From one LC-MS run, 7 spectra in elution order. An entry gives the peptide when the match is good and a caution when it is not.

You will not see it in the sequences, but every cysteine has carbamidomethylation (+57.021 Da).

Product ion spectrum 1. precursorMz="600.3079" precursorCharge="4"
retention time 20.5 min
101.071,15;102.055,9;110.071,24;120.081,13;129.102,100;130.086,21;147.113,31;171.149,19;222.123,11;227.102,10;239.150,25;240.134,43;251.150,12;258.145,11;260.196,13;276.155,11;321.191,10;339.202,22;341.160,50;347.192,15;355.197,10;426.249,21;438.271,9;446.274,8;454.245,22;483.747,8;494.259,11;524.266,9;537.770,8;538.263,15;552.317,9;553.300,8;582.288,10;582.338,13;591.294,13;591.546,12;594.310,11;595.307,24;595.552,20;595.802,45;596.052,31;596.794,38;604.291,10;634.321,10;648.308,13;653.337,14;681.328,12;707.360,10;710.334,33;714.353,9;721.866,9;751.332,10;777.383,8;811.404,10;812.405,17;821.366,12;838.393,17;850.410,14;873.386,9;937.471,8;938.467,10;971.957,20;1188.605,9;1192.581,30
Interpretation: QKVVDQEQHLPEKQDTFAEK picked at isotope +1
Probability: 99%
Molecular formula: C104H165N29O36; Theoretical neutral mass: 2396.1972 Da; Protein's organism: Homo sapiens; Stretches of unproven order: Q1-K2, D5-Q6, P11-E12
Peak assignments:
101.071,15 a1;102.055,9 imm(E);110.071,24 imm(H);120.081,13 b2-H2O^2;129.102,100 y1-H2O;130.086,21 y1-NH3;147.113,31 y1;171.149,19 n/a;222.123,11 n/a;227.102,10 internal-PE;239.150,25 b2-H2O;240.134,43 b2-NH3;251.150,12 internal-HL;258.145,11 y2-H2O;260.196,13 n/a;276.155,11 y2;321.191,10 n/a;339.202,22 b3-NH3;341.160,50 n/a;347.192,15 y3;355.197,10 internal-PEK;426.249,21 n/a;438.271,9 b4-NH3;446.274,8 n/a;454.245,22 n/a;483.747,8 y8^2;494.259,11 y4;524.266,9 y13^3;537.770,8 b9-H2O^2;538.263,15 b9-NH3^2;552.317,9 b5-H2O;553.300,8 b5-NH3;582.288,10 n/a;582.338,13 n/a;591.294,13 n/a;591.546,12 n/a;594.310,11 b10-H2O^2;595.307,24 y5;595.552,20 precursor-H2O^4;595.802,45 precursor-NH3^4;596.052,31 precursor-NH3^4 iso1;596.794,38 y10^2;604.291,10 n/a;634.321,10 n/a;648.308,13 y16^3;653.337,14 y11^2;681.328,12 y17^3;707.360,10 b12-H2O^2;710.334,33 y6;714.353,9 y18^3;721.866,9 y12^2;751.332,10 n/a;777.383,8 y13-NH3^2;811.404,10 n/a;812.405,17 n/a;821.366,12 y7-NH3;838.393,17 y7;850.410,14 y14^2;873.386,9 n/a;937.471,8 b8-H2O;938.467,10 b8-H2O iso1;971.957,20 y16^2;1188.605,9 b10-NH3;1192.581,30 y10

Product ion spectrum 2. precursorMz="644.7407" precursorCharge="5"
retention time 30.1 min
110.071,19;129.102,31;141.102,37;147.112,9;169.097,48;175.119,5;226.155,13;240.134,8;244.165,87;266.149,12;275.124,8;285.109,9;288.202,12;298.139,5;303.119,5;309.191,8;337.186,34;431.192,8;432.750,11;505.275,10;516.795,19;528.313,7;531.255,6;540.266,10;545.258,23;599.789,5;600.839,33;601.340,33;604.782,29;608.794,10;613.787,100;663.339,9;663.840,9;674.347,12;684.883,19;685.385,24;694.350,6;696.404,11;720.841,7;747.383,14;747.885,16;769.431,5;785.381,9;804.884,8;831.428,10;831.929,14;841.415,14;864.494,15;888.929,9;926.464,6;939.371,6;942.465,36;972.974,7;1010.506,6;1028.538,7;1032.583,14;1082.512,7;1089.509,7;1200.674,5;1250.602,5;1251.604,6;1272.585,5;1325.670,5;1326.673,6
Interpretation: no confident match

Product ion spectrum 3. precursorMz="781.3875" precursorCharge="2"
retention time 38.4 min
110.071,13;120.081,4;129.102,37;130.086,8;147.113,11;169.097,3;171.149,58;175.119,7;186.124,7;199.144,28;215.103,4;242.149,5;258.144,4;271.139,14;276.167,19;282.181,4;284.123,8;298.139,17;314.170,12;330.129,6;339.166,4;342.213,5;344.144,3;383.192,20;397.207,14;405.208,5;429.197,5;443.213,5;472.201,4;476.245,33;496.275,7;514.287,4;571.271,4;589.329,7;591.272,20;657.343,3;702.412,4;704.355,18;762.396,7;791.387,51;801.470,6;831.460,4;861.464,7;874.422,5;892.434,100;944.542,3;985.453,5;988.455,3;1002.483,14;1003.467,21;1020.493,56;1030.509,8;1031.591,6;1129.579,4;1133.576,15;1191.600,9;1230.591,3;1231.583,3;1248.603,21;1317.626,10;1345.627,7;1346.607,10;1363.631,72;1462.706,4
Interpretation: VVDS[+27.9949]LQTSLDAETR
Probability: 90%
Molecular formula: C64H108N18O27; Theoretical neutral mass: 1560.7631 Da; Precursor mass error: -1.7 ppm; Stretches of unproven order: none
Peak assignments:
110.071,13 n/a;120.081,4 n/a;129.102,37 n/a;130.086,8 n/a;147.113,11 n/a;169.097,3 n/a;171.149,58 a2;175.119,7 y1;186.124,7 n/a;199.144,28 b2;215.103,4 internal-VD;242.149,5 internal-LQ;258.144,4 n/a;271.139,14 n/a;276.167,19 y2;282.181,4 n/a;284.123,8 n/a;298.139,17 n/a;314.170,12 b3;330.129,6 internal-VDS[+27.9949];339.166,4 n/a;342.213,5 n/a;344.144,3 internal-DS[+27.9949]L;383.192,20 n/a;397.207,14 n/a;405.208,5 y3;429.197,5 b4;443.213,5 internal-VDS[+27.9949]L;472.201,4 internal-DS[+27.9949]LQ;476.245,33 y4;496.275,7 n/a;514.287,4 n/a;571.271,4 n/a;589.329,7 n/a;591.272,20 y5;657.343,3 n/a;702.412,4 n/a;704.355,18 y6;762.396,7 n/a;791.387,51 y7;801.470,6 n/a;831.460,4 n/a;861.464,7 n/a;874.422,5 y8-H2O;892.434,100 y8;944.542,3 n/a;985.453,5 n/a;988.455,3 n/a;1002.483,14 y9-H2O;1003.467,21 y9-NH3;1020.493,56 y9;1030.509,8 n/a;1031.591,6 n/a;1129.579,4 n/a;1133.576,15 y10;1191.600,9 n/a;1230.591,3 y11-H2O;1231.583,3 y11-NH3;1248.603,21 y11;1317.626,10 n/a;1345.627,7 y12-H2O;1346.607,10 y12-NH3;1363.631,72 y12;1462.706,4 y13

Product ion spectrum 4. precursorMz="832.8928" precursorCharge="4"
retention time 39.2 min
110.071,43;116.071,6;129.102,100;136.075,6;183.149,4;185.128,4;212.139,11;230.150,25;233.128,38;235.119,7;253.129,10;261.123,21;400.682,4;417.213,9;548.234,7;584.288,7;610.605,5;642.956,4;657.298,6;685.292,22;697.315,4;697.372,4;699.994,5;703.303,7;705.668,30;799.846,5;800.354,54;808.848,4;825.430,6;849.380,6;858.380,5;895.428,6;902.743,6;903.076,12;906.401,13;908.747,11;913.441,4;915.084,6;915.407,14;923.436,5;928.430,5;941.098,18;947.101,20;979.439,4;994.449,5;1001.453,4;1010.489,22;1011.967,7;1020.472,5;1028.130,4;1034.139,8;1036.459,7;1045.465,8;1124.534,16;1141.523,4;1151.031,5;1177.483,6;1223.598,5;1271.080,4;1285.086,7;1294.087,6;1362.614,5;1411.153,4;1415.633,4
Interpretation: TKPYPW[+15.9949]GDGNHTLFHNSHVNPLPTGYEHP
Probability: 30%
Peak assignments:
110.071,43 imm(H);116.071,6 y1;129.102,100 n/a;136.075,6 imm(Y);183.149,4 n/a;185.128,4 n/a;212.139,11 b2-H2O;230.150,25 b2;233.128,38 n/a;235.119,7 y2-H2O;253.129,10 y2;261.123,21 n/a;400.682,4 y7^2;417.213,9 n/a;548.234,7 internal-PTGYE;584.288,7 n/a;610.605,5 n/a;642.956,4 n/a;657.298,6 n/a;685.292,22 y6-H2O;697.315,4 n/a;697.372,4 n/a;699.994,5 n/a;703.303,7 y6;705.668,30 n/a;799.846,5 n/a;800.354,54 y7;808.848,4 n/a;825.430,6 n/a;849.380,6 n/a;858.380,5 n/a;895.428,6 y8-H2O;902.743,6 n/a;903.076,12 n/a;906.401,13 n/a;908.747,11 n/a;913.441,4 y8;915.084,6 n/a;915.407,14 n/a;923.436,5 y16^2;928.430,5 n/a;941.098,18 n/a;947.101,20 y25^3;979.439,4 n/a;994.449,5 n/a;1001.453,4 y26^3;1010.489,22 y9;1011.967,7 n/a;1020.472,5 n/a;1028.130,4 n/a;1034.139,8 n/a;1036.459,7 n/a;1045.465,8 n/a;1124.534,16 y10;1141.523,4 n/a;1151.031,5 b20-H2O^2;1177.483,6 n/a;1223.598,5 y11;1271.080,4 n/a;1285.086,7 n/a;1294.087,6 n/a;1362.614,5 y24-H2O^2;1411.153,4 y25-H2O^2;1415.633,4 n/a

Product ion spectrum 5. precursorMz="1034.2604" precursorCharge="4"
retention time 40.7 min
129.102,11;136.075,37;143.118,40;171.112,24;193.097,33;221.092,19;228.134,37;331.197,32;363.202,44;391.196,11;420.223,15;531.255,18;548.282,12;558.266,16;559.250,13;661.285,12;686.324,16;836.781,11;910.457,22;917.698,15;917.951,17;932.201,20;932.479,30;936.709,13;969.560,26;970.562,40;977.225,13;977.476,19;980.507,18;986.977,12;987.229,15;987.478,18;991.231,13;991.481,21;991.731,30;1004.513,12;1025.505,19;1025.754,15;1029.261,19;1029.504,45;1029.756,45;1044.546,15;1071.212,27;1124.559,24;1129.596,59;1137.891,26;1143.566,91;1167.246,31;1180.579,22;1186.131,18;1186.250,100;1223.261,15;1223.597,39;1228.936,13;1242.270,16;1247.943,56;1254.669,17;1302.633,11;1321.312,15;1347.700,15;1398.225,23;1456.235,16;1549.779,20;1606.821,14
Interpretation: GIGYGQGAGCLSTDTGEHLGLQFQQSPKPARSVTTSNPSK picked at isotope +2
Probability: 90%
Molecular formula: C175H279N53O61S; Theoretical neutral mass: 4131.0080 Da; Protein's organism: Homo sapiens; Stretches of unproven order: G1-I2, G7-A8, T13-D14, G16-E17, G20-L21, F23-T34, T35-N37, P38-K40
Peak assignments:
129.102,11 y1-H2O;136.075,37 imm(Y);143.118,40 a2;171.112,24 b2;193.097,33 internal-GY-CO;221.092,19 internal-GY;228.134,37 b3;331.197,32 y3;363.202,44 a4;391.196,11 b4;420.223,15 n/a;531.255,18 n/a;548.282,12 n/a;558.266,16 b6-H2O;559.250,13 b6-NH3;661.285,12 n/a;686.324,16 b8-H2O;836.781,11 y23^3;910.457,22 n/a;917.698,15 n/a;917.951,17 n/a;932.201,20 n/a;932.479,30 y26^3;936.709,13 n/a;969.560,26 n/a;970.562,40 n/a;977.225,13 n/a;977.476,19 n/a;980.507,18 y18^2;986.977,12 n/a;987.229,15 n/a;987.478,18 n/a;991.231,13 y38^4;991.481,21 y38^4 iso1;991.731,30 y38^4 iso2;1004.513,12 y28^3;1025.505,19 n/a;1025.754,15 n/a;1029.261,19 precursor-H2O^4;1029.504,45 precursor-NH3^4;1029.756,45 precursor-NH3^4 iso1;1044.546,15 y19^2;1071.212,27 y30^3;1124.559,24 y31^3;1129.596,59 y21^2;1137.891,26 n/a;1143.566,91 y32^3;1167.246,31 b34^3;1180.579,22 n/a;1186.131,18 y22^2;1186.250,100 y34^3;1223.261,15 n/a;1223.597,39 n/a;1228.936,13 y35^3;1242.270,16 n/a;1247.943,56 y36^3;1254.669,17 y23^2;1302.633,11 n/a;1321.312,15 y38^3;1347.700,15 y25^2;1398.225,23 y26^2;1456.235,16 n/a;1549.779,20 y29^2;1606.821,14 n/a

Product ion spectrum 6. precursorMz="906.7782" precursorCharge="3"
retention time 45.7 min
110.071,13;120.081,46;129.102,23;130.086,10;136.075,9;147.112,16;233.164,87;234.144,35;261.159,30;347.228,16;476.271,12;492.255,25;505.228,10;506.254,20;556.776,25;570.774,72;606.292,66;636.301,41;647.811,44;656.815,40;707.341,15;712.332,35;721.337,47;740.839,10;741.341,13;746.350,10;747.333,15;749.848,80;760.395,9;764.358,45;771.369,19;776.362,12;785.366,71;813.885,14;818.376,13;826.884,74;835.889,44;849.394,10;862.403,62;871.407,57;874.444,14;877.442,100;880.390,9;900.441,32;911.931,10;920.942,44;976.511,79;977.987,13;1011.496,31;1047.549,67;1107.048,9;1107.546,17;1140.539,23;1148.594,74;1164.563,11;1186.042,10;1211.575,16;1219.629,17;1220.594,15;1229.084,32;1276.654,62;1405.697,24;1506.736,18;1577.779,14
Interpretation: FIEDVRNHEATEGATAVLQCELSK picked at isotope +1
Probability: 99%
Molecular formula: C115H185N33O41S; Theoretical neutral mass: 2716.3126 Da; Stretches of unproven order: F1-I2, V5-R6
Peak assignments:
110.071,13 imm(H);120.081,46 imm(F);129.102,23 y1-H2O;130.086,10 y1-NH3;136.075,9 n/a;147.112,16 y1;233.164,87 a2;234.144,35 y2;261.159,30 b2;347.228,16 y3;476.271,12 y4;492.255,25 n/a;505.228,10 b4;506.254,20 b8^2;556.776,25 n/a;570.774,72 b9^2;606.292,66 b10^2;636.301,41 y5;647.811,44 b11-H2O^2;656.815,40 b11^2;707.341,15 n/a;712.332,35 b12-H2O^2;721.337,47 b12^2;740.839,10 b13-H2O^2;741.341,13 b13-NH3^2;746.350,10 y6-H2O;747.333,15 y6-NH3;749.848,80 b13^2;760.395,9 b6;764.358,45 y6;771.369,19 n/a;776.362,12 b14-H2O^2;785.366,71 b14^2;813.885,14 n/a;818.376,13 n/a;826.884,74 b15-H2O^2;835.889,44 b15^2;849.394,10 n/a;862.403,62 b16-H2O^2;871.407,57 b16^2;874.444,14 b7;877.442,100 y7;880.390,9 n/a;900.441,32 precursor-H2O^3;911.931,10 b17-H2O^2;920.942,44 b17^2;976.511,79 y8;977.987,13 n/a;1011.496,31 b8;1047.549,67 y9;1107.048,9 y20^2;1107.546,17 y20^2 iso1;1140.539,23 b9;1148.594,74 y10;1164.563,11 y21^2;1186.042,10 b21^2;1211.575,16 b10;1219.629,17 y11;1220.594,15 n/a;1229.084,32 y22^2;1276.654,62 y12;1405.697,24 y13;1506.736,18 y14;1577.779,14 y15

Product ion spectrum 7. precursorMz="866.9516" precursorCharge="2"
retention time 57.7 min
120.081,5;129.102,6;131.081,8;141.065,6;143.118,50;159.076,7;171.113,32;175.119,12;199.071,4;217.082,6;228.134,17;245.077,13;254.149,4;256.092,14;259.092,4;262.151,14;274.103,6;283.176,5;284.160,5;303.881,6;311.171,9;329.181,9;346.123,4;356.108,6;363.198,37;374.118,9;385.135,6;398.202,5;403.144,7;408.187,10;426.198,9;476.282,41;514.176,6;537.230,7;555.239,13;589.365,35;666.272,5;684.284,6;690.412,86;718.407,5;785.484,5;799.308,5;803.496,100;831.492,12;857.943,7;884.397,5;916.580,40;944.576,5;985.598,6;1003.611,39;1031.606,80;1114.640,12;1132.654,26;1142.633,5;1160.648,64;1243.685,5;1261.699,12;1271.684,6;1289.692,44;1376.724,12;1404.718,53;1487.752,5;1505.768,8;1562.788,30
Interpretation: GLGTDEES[+27.9949]ILTLLTSR
Probability: 90%
Molecular formula: C73H125N19O29; Theoretical neutral mass: 1731.8891 Da; Precursor mass error: -0.2 ppm; Protein's organism: Homo sapiens; Stretches of unproven order: G1-L2
Peak assignments:
120.081,5 n/a;129.102,6 n/a;131.081,8 internal-GT-CO;141.065,6 internal-GT-H2O;143.118,50 a2;159.076,7 internal-GT;171.113,32 b2;175.119,12 y1;199.071,4 internal-TD-H2O;217.082,6 internal-TD;228.134,17 b3;245.077,13 internal-DE;254.149,4 n/a;256.092,14 internal-GTD-H2O;259.092,4 internal-EE;262.151,14 y2;274.103,6 internal-GTD;283.176,5 n/a;284.160,5 n/a;303.881,6 n/a;311.171,9 b4-H2O;329.181,9 b4;346.123,4 internal-TDE;356.108,6 internal-DEE-H2O;363.198,37 y3;374.118,9 internal-DEE;385.135,6 n/a;398.202,5 n/a;403.144,7 internal-GTDE;408.187,10 n/a;426.198,9 b5-H2O;476.282,41 y4;514.176,6 n/a;537.230,7 n/a;555.239,13 b6-H2O;589.365,35 y5;666.272,5 n/a;684.284,6 b7-H2O;690.412,86 y6;718.407,5 n/a;785.484,5 y7-H2O;799.308,5 b8-H2O;803.496,100 y7;831.492,12 n/a;857.943,7 precursor-H2O^2;884.397,5 n/a;916.580,40 y8;944.576,5 n/a;985.598,6 n/a;1003.611,39 n/a;1031.606,80 y9;1114.640,12 n/a;1132.654,26 n/a;1142.633,5 y10-H2O;1160.648,64 y10;1243.685,5 n/a;1261.699,12 n/a;1271.684,6 y11-H2O;1289.692,44 y11;1376.724,12 n/a;1404.718,53 y12;1487.752,5 y13-H2O;1505.768,8 y13;1562.788,30 y14

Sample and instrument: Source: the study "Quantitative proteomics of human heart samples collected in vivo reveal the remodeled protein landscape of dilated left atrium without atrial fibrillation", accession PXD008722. The specimen is from Homo sapiens. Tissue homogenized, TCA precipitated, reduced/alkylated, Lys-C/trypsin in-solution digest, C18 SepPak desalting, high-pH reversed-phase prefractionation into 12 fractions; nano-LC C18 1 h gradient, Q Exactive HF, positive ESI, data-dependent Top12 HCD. Conditions of this sample: material: right atrium biopsy; clinical group: mitral valve regurgitation; fraction: 3. Enzyme: trypsin. MS2 fragmentation method: HCD.